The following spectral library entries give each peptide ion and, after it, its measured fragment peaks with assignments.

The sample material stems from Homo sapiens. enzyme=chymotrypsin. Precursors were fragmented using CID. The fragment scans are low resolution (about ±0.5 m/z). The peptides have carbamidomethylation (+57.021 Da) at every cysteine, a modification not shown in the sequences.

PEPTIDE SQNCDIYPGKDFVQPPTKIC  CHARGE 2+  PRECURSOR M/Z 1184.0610
592.19	12.1;
644.31	8.8;
715.39	95.9 "y6";
716.39	9.4 "y6 iso1";
772.42	29.3;
784.26	11.7;
805.43	10.1;
807.68	14.6;
808.54	11.1;
826.39	19.1 "y7-17";
846.23	9.8;
864.45	10.2;
881.31	13.2 "b7";
888.18	33.6;
935.55	15.2;
968.19	47.2;
969.23	13.0;
978.88	10.3;
999.33	10.0;
1005.86	14.8;
1049.38	20.3;
1050.27	32.0;
1057.64	15.1;
1065.29	11.6;
1068.58	30.2;
1069.47	22.2;
1070.46	19.9;
1071.54	10.9;
1075.89	26.1;
1076.56	70.0 "y18^2";
1077.31	23.9;
1078.07	12.7;
1086.28	24.9;
1089.53	16.6 "y9";
1095.18	39.5 "b19^2";
1112.98	8.6;
1113.85	15.6;
1137.48	9.4;
1138.43	8.9;
1139.36	10.5;
1140.62	11.2 "y19^2";
1145.18	10.2;
1148.11	32.3;
1149.42	9.5;
1157.57	8.8;
1165.61	22.1;
1166.64	19.1;
1221.46	9.6;
1222.48	8.7;
1231.94	9.3;
1278.60	11.8 "b11";
1296.65	14.5;
1297.77	12.5;
1479.26	9.9;
1486.77	100.0 "y13";
1487.79	18.2 "y13 iso1";
1524.66	15.1 "b13";
1614.65	10.9;
1615.73	9.6;
1649.83	28.0 "y14";
1652.74	67.0 "b14";
1653.72	17.9 "b14 iso1";
1762.98	8.8 "y15";
1775.85	8.8
Confidence in the match: near certain